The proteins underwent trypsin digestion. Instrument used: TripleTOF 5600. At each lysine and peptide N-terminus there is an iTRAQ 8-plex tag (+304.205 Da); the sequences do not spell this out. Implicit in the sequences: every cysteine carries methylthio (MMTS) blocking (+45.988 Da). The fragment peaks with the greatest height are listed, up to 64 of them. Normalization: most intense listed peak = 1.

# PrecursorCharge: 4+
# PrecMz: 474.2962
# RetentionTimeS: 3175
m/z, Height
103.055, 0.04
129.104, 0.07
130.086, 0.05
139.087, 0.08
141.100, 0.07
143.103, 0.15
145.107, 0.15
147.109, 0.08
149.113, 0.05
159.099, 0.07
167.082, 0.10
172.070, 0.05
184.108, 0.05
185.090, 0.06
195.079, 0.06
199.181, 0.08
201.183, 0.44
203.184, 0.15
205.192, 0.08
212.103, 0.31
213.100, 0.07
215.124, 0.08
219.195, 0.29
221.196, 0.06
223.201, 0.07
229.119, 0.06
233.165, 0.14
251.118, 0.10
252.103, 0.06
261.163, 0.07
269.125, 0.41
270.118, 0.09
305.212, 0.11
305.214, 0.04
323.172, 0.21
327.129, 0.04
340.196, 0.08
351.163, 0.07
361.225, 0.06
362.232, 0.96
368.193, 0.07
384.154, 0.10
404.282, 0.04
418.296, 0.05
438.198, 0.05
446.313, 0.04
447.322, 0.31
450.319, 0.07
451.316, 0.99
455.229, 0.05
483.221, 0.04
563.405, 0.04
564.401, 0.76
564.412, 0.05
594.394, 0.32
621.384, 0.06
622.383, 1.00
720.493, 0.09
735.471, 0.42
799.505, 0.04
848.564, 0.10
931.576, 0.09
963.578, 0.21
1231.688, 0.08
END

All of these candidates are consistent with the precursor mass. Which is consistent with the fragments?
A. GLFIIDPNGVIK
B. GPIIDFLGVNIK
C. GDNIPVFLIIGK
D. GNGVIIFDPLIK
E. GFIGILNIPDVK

A, i.e. GLFIIDPNGVIK. b and y ions matched to peaks: 10 for A, 3 for B, 2 for C, 3 for D and 3 for E.

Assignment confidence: very strong, 99%
Annotation: internal NG = 172.070, internal PN-CO = 184.108, internal PN = 212.103, internal ID = 229.119, internal PNG = 269.125, tag ion = 305.212, internal DPN = 327.129, b1 = 362.232, internal PNGV = 368.193, a2 = 447.322, y1 = 451.316, y2 = 564.401, a3 = 594.394, b3 = 622.383, y4 = 720.493, b4 = 735.471, b5 = 848.564, y6 = 931.576, b6 = 963.578, b9 = 1231.688